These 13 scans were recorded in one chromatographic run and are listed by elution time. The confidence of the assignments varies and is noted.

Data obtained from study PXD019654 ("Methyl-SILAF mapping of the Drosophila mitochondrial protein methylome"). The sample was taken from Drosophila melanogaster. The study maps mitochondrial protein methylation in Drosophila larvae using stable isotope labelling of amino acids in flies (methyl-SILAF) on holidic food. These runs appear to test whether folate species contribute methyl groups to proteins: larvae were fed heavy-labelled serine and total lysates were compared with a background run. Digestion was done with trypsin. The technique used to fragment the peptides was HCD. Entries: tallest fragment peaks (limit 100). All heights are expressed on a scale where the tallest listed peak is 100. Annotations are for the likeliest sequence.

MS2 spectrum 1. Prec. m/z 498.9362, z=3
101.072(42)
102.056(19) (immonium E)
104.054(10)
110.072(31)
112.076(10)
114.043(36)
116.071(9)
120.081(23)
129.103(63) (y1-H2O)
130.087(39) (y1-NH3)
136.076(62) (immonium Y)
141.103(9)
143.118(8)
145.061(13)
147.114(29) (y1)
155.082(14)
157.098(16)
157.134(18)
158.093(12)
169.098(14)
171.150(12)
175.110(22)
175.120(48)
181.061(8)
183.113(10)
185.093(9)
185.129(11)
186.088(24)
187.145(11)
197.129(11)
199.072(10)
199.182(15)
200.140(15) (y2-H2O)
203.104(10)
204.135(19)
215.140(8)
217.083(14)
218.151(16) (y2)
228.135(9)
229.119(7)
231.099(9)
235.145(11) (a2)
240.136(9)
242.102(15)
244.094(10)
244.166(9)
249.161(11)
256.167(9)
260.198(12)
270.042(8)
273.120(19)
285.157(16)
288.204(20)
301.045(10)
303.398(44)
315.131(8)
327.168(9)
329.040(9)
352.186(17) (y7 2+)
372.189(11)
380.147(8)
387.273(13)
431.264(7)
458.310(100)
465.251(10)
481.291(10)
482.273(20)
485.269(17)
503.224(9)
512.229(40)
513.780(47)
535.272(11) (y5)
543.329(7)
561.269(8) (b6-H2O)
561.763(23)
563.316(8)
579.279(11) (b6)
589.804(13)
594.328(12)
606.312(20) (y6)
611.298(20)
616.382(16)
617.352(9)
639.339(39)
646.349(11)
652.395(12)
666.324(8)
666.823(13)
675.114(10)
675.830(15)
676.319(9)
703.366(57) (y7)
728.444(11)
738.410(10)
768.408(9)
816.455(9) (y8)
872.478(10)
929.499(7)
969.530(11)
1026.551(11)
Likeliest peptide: VYASTGVLPASTEAK via the M+1 peak (99%)
PTMs: none; Bond coverage: 7 of 14; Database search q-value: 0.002; From protein: Luciferin 4-monooxygenase (pdgy, Q9VXZ8)

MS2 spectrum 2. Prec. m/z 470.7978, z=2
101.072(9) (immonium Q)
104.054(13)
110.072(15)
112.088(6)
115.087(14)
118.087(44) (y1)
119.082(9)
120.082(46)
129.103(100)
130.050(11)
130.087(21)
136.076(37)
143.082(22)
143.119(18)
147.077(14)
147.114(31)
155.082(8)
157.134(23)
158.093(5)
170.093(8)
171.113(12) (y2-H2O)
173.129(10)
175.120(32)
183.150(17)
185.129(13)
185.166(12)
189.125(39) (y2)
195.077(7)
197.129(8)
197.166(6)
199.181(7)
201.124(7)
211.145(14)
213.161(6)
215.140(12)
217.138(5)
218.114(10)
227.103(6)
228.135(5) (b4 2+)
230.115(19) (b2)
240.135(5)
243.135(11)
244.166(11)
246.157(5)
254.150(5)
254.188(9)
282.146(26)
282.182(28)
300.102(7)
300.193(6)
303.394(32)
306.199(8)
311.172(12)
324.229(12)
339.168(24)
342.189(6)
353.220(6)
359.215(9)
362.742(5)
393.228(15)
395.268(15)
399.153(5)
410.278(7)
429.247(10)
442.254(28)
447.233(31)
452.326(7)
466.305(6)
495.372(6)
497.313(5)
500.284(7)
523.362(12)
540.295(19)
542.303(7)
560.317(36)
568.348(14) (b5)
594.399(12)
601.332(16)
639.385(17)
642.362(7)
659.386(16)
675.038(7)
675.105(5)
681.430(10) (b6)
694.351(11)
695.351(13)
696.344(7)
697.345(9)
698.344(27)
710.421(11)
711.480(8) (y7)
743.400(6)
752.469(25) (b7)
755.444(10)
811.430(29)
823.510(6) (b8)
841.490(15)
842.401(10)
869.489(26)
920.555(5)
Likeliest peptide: TQKPIIAAV (75%)

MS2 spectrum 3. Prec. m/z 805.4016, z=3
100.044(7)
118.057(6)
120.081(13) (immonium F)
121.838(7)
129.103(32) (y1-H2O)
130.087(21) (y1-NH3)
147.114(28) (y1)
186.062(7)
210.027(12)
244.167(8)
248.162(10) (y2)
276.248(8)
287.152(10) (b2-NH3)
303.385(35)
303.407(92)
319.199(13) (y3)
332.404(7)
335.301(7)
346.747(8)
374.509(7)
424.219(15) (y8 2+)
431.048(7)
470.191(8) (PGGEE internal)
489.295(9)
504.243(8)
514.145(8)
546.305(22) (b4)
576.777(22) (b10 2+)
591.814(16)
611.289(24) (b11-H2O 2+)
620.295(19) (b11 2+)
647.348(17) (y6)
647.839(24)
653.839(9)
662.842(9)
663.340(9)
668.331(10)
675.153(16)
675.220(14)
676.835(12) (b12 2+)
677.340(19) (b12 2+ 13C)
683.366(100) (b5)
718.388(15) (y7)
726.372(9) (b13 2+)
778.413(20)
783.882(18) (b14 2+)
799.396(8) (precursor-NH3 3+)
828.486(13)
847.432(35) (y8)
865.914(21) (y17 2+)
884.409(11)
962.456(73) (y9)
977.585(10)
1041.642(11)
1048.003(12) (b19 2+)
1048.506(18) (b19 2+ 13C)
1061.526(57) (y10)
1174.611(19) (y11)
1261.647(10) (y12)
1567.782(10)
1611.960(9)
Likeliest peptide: FRLEHPGGEESLVDEAGRDATK via the M+1 peak (99%)
PTMs: none; Bond coverage: 12 of 21; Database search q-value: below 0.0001

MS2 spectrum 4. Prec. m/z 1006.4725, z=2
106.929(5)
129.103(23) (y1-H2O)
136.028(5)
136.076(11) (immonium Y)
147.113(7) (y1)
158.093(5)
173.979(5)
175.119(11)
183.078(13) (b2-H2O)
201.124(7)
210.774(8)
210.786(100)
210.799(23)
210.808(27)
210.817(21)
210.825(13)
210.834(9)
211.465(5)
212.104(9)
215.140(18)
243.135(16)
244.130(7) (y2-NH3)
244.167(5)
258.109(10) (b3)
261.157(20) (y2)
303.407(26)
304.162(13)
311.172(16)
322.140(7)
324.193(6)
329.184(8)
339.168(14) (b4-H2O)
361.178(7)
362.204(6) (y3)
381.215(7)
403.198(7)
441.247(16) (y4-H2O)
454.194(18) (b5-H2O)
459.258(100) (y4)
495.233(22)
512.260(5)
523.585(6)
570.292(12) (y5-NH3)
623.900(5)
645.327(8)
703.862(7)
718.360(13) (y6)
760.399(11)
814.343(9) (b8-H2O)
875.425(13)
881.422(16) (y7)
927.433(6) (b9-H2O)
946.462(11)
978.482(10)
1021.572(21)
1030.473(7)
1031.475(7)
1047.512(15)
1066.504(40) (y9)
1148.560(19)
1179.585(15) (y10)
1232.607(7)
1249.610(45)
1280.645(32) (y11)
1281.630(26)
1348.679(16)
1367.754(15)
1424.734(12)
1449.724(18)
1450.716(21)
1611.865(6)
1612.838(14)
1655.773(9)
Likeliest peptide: EAGVDC[+57.0215]VTLGQYMQPTNK via the M+1 peak (99%)
PTMs: carbamidomethylation on C6; Bond coverage: 10 of 17; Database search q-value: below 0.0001; From protein: Lipoyl synthase, mitochondrial (Las, Q7JQW6)

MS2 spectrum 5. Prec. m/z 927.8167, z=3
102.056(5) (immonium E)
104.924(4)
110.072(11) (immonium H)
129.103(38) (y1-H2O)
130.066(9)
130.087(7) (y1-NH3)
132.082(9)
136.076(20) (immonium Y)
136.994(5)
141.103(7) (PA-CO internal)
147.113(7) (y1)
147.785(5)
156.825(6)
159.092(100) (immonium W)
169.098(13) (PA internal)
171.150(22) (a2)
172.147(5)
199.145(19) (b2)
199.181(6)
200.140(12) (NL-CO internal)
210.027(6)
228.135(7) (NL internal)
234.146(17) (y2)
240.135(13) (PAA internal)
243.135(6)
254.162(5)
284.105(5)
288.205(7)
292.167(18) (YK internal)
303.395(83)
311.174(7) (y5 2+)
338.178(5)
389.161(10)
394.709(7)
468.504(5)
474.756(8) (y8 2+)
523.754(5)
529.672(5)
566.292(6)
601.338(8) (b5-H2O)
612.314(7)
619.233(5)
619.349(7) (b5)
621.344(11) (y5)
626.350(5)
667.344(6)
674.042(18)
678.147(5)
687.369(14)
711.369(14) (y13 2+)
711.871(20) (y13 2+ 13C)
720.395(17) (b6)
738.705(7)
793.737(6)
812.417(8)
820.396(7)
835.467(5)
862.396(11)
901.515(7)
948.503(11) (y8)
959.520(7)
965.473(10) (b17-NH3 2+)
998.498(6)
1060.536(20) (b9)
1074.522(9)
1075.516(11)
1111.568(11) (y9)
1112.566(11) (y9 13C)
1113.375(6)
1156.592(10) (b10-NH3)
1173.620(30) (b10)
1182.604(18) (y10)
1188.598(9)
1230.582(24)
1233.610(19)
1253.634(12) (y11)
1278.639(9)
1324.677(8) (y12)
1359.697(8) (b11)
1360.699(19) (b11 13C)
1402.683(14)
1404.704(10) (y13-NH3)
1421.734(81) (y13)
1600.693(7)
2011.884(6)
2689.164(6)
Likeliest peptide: VVYKETPENLWPAAAYNVNHHLSK via the M+1 peak (99%)
PTMs: none; Bond coverage: 14 of 23; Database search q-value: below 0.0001; From protein: Beta-lactamase-like protein 2 homolog (CG12375, Q9VLS9)

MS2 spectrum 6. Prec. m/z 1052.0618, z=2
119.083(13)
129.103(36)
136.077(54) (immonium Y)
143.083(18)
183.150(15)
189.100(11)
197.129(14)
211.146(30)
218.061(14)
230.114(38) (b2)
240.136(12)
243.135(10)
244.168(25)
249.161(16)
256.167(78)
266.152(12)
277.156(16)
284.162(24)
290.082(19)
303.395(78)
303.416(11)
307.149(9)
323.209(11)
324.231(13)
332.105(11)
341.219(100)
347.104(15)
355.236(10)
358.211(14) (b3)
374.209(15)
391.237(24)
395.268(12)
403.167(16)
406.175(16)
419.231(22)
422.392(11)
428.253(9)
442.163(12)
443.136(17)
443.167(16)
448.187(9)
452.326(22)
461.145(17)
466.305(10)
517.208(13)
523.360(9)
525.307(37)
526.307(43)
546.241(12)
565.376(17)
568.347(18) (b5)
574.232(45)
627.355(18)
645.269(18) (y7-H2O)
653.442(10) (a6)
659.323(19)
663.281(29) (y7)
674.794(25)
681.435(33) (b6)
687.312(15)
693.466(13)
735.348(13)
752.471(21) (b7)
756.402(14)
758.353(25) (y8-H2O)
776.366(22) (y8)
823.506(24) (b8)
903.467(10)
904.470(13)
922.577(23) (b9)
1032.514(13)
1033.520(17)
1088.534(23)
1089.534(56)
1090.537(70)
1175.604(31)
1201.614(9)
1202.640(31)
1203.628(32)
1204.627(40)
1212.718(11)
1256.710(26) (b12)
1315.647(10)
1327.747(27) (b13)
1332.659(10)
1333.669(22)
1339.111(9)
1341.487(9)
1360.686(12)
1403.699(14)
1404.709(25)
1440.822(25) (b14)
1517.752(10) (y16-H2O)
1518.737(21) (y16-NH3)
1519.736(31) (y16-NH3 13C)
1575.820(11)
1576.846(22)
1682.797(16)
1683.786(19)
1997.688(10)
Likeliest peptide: TQKPIIAAVNGYALGGGC[+57.0215]ELA (90%)
PTMs: carbamidomethylation on C18; Bond coverage: 10 of 20; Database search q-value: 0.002; From protein: Probable enoyl-CoA hydratase, mitochondrial (Echs1, Q7JR58)

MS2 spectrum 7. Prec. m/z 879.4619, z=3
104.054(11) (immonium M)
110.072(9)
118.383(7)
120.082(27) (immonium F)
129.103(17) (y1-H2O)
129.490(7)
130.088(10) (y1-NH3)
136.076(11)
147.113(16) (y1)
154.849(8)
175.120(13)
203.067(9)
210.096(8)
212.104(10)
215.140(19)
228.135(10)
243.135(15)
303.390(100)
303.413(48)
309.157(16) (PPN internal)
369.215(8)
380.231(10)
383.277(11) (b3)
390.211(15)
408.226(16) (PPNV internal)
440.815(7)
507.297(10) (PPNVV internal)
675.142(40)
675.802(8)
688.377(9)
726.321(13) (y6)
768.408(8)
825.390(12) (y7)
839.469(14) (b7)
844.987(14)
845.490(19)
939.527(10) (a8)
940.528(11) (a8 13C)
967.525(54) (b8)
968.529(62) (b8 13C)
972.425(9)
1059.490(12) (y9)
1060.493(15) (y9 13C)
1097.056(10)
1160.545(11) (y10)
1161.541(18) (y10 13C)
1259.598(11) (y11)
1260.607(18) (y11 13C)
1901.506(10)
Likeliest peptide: LIRPTEEQPPNVVTFSVSMEMTK via the M+3 peak (85%); alternatively LIRPTEEQPPN[+0.9840]VVTFSVSMEMTK via the M+2 peak (5%)
PTMs: none; Bond coverage: 9 of 22; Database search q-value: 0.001; From protein: Large ribosomal subunit protein uL23m (mRpL23, Q9W021)

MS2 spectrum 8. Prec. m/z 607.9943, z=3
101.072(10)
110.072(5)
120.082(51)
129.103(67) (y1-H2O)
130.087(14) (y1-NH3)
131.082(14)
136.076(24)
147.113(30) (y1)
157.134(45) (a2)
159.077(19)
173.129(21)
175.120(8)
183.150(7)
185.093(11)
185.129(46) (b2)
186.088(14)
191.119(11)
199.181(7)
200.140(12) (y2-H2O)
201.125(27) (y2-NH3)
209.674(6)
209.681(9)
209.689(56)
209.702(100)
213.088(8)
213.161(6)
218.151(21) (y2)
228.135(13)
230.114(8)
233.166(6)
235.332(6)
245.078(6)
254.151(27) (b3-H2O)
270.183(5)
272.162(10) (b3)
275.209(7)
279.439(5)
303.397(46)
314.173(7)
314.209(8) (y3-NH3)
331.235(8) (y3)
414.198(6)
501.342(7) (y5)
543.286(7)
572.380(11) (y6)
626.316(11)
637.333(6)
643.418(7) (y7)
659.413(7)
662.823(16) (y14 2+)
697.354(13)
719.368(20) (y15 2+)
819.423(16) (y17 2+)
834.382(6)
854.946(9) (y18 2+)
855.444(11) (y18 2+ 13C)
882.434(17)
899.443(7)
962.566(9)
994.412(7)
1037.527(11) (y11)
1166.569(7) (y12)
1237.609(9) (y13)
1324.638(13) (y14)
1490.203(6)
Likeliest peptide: LASIISAEGDAEAAGLLAK and a sodium ion in place of a proton (+21.982 Da), position not fixed by the fragments (90%)
From protein: Prohibitin 1 (Phb1, P24156)

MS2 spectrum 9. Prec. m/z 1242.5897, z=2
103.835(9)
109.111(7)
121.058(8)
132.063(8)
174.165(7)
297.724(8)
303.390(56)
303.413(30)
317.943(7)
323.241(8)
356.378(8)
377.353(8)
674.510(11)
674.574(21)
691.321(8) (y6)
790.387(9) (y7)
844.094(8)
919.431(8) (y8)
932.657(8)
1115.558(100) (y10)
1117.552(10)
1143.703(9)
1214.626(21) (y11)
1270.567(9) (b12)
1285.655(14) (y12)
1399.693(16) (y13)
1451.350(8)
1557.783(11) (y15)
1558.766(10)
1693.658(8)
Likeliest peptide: TFFTEATESANAVPVEVMAENAR (90%)
PTMs: none; Bond coverage: 8 of 22; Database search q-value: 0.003; From protein: Delta-1-pyrroline-5-carboxylate synthase (P5CS, Q9VNW6)

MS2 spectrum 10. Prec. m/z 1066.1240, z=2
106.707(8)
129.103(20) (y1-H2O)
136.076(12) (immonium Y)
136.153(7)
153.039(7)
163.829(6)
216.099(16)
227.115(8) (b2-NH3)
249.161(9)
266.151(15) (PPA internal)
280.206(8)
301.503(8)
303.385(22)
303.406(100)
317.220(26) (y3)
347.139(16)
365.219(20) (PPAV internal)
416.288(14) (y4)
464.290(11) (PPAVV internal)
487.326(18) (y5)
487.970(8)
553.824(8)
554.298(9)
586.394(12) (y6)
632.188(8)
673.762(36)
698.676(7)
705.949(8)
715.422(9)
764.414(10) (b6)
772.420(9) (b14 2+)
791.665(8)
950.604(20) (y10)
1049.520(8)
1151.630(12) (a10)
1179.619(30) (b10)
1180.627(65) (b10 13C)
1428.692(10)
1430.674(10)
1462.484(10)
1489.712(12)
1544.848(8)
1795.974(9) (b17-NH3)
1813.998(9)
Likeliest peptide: SRPYLFSNTLPPAVVAVGLK via the M+2 peak (90%)
PTMs: none; Bond coverage: 6 of 19; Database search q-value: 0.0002; From protein: 2-amino-3-ketobutyrate coenzyme A ligase, mitochondrial (Gcat, Q9VTN9)

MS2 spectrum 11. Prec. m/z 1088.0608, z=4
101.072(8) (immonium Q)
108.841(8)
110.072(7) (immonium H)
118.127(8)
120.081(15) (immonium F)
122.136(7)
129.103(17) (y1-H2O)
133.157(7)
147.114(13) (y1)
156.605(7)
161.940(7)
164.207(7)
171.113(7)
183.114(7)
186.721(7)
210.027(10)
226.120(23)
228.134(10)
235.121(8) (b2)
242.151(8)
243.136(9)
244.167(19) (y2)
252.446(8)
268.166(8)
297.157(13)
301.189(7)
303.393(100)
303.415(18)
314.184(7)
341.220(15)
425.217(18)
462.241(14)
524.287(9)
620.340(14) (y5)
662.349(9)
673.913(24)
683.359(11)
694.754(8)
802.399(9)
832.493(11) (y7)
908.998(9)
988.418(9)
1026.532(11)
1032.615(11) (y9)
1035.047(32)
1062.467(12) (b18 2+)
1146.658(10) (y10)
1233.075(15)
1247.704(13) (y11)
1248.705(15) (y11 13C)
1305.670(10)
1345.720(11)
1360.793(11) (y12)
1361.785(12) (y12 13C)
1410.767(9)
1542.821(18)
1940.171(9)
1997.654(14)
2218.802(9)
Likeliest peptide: HPDWHPTVC[+57.0215]NTYSDNSVLIGGLPQAQVLTNSIVIQTFPK via the M+2 peak (80%)

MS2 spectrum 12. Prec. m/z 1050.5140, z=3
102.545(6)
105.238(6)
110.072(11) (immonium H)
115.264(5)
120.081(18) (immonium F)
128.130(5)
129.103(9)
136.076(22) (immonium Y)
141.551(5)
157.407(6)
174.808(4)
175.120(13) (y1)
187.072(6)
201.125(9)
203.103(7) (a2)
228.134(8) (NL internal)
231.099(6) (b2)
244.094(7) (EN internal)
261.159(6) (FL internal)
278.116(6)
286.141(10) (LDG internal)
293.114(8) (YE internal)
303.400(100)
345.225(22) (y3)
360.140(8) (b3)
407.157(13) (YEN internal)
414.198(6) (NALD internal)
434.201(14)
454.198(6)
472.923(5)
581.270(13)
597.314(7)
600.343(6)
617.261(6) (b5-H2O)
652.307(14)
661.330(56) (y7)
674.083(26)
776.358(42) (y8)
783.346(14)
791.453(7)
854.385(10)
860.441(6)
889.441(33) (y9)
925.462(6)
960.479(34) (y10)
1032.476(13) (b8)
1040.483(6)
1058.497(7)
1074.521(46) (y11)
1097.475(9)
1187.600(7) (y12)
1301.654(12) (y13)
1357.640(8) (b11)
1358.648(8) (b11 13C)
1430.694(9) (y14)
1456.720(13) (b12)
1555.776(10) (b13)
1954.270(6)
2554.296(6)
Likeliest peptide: TEEFQFLHPEVVVYENLNALDGGSDGLR via the M+1 peak (98%)
PTMs: none; Bond coverage: 16 of 27; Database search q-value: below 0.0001

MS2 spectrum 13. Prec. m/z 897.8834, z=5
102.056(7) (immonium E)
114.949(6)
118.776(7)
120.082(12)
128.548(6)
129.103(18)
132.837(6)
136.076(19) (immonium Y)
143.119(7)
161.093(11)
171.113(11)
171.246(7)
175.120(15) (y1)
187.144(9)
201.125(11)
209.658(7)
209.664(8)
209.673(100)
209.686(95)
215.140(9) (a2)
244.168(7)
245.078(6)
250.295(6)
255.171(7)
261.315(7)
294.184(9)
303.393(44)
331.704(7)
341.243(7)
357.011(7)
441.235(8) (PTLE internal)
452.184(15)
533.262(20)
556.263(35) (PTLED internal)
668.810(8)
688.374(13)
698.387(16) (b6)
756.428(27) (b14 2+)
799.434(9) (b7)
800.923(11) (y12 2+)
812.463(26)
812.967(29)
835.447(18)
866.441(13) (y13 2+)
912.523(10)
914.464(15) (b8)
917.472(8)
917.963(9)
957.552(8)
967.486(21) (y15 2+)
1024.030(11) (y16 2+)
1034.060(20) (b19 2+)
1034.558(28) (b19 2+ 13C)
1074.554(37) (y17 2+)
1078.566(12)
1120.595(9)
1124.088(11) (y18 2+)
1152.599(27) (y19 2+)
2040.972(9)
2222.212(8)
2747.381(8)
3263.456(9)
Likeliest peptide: IEREAVTDKVLTGVPTLEDLGVTLTTMEQQVPWELRPYR via the M+2 peak (90%)
PTMs: none; Bond coverage: 13 of 38; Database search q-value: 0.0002